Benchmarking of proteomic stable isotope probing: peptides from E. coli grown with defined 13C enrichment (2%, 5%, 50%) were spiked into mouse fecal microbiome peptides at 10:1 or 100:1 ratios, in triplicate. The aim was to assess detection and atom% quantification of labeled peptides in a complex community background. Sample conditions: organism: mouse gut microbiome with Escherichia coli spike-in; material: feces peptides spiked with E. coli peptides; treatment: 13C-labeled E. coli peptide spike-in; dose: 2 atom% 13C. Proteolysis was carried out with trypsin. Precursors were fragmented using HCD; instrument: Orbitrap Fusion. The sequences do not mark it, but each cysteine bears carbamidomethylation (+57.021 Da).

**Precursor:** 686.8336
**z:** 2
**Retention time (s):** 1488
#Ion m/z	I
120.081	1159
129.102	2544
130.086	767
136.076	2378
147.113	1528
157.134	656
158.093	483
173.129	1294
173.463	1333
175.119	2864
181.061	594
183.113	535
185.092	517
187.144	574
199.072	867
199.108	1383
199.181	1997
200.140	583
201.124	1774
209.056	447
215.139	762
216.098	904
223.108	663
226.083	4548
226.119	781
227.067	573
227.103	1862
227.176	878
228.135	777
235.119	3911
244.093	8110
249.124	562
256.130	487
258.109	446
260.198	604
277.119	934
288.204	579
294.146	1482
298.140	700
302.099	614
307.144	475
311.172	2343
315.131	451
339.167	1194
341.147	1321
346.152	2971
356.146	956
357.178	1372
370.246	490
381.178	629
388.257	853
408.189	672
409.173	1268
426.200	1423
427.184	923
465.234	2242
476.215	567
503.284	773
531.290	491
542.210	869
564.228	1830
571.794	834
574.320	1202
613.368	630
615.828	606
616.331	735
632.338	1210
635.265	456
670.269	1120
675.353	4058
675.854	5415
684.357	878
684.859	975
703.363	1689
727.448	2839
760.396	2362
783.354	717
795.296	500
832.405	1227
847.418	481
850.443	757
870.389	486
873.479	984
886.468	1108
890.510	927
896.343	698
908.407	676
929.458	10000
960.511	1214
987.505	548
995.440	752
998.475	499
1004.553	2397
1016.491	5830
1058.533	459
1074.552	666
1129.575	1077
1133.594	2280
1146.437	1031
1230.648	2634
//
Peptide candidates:
- ENISPEEADQIK - confident, 99%
Mods: none | Monoisotopic mass: 1371.6518 Da | Matched intensity: 39% | Backbone bonds with an ion: 10 of 11 | Neutral mass: 1371.653 Da
Assigned peaks: 147.11 is y1, 260.20 is y2, 388.26 is y3, 503.28 is y4, 574.32 is y5, 703.36 is y6, 832.41 is y7, 929.46 is y8, 465.23 is y8++, 1016.49 is y9, 1129.58 is y10, 244.09 is b2, 357.18 is b3, 870.39 is b8, 129.10 is y1-H2O, 130.09 is y1-NH3, 370.25 is y3-H2O, 408.19 is y7-NH3++, 998.48 is y9-H2O, 226.08 is b2-H2O, 227.07 is b2-NH3, 339.17 is b3-H2O, 426.20 is b4-H2O, 427.18 is b4-NH3, 216.10 is a2, 315.13 is internal ADQ, 356.15 is internal PEE, 542.21 is internal PEEAD, 670.27 is internal PEEADQ